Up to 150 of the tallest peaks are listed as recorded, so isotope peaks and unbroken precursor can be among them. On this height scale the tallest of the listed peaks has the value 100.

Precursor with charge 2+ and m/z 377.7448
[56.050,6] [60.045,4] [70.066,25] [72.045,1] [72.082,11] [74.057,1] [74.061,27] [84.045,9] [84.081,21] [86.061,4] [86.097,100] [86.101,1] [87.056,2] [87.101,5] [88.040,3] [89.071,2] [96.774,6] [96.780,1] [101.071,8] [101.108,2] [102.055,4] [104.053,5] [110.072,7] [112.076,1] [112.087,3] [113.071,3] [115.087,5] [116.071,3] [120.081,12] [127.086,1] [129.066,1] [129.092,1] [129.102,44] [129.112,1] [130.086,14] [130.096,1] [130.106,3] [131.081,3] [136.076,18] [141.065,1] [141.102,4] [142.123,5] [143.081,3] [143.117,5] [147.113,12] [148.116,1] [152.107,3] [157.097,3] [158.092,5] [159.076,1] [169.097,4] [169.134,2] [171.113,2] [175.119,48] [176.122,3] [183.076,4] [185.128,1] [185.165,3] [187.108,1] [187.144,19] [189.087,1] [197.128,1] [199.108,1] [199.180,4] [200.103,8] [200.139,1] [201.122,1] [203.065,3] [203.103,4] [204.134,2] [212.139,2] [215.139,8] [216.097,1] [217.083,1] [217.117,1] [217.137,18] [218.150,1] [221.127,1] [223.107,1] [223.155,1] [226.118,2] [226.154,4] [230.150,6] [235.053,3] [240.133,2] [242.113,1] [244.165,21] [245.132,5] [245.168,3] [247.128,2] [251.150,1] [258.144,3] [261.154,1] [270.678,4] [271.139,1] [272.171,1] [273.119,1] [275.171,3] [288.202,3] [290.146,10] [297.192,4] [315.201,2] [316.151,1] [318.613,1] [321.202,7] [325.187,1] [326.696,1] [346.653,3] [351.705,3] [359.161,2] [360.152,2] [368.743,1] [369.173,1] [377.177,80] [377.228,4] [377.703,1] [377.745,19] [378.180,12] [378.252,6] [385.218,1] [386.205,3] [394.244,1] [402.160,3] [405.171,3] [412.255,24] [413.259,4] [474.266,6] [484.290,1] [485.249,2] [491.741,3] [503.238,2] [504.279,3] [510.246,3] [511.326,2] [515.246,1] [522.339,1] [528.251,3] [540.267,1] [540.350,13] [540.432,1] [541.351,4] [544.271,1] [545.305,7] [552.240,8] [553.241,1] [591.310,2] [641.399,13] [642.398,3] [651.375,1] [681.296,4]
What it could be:
* LTKPAPK, probability 0.99
Modifications: none
Chemical formula: C35H63N9O9
Theoretical neutral mass: 753.4749 Da
Error: +0.2 ppm
Bonds covered: 6 of 6
Order not fixed by the main ion series: none
Fragment matches:
147.113 y1
244.165 y2
315.201 y3
412.255 y4
540.350 y5
270.678 y5^2+
641.399 y6
321.202 y6^2+
215.139 b2
511.326 b5
129.102 y1-H2O
130.086 y1-NH3
226.154 y2-H2O
297.192 y3-H2O
394.244 y4-H2O
197.128 b2-H2O
187.144 a2
368.743 precursor-H2O^2+
377.745 precursor^2+
70.066 imm P
74.061 imm T
84.081 imm K-NH3
86.097 imm L/I
101.108 imm K
87.101 imm L/I 13C
148.116 y1 13C
245.168 y2 13C
413.259 y4 13C
541.351 y5 13C
642.398 y6 13C

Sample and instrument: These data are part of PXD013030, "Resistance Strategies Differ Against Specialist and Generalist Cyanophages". Proteins were proteolysed with trypsin. Fragmentation was carried out by HCD, with Q Exactive as the instrument.